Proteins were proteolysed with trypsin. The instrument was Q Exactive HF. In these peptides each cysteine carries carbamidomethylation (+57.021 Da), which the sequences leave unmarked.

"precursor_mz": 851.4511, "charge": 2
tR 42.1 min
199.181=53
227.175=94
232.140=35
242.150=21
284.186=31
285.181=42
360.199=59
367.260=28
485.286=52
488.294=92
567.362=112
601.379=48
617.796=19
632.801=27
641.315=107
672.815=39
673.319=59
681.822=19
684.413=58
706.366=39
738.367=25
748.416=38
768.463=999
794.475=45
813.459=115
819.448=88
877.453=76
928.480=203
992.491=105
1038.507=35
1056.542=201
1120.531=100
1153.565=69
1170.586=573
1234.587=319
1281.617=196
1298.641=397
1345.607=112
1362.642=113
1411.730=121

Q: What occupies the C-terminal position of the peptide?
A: Residue: arginine (R).

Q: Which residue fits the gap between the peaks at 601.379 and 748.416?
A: A residue mass of 147.035, that of methionine (M) with oxidation, matches the observed gap of 147.037.

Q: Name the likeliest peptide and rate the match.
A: LLIQNQDEM(ox)IKQGR [99%]

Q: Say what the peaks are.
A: 199.181 a2, 227.175 b2, 232.140 y2, 360.199 y3, 488.294 y4, 601.379 y5, 617.796 y10++, 672.815 y11-H2O++, 673.319 y11-NH3++, 681.822 y11++, 684.413 y6-CH4SO, 706.366 y12-CH4SO++, 738.367 y12++, 748.416 y6, 813.459 y7-CH4SO, 819.448 precursor-CH4SO++, 877.453 y7, 928.480 y8-CH4SO, 992.491 y8, 1056.542 y9-CH4SO, 1120.531 y9, 1170.586 y10-CH4SO, 1234.587 y10, 1298.641 y11-CH4SO, 1345.607 y11-NH3, 1362.642 y11, 1411.730 y12-CH4SO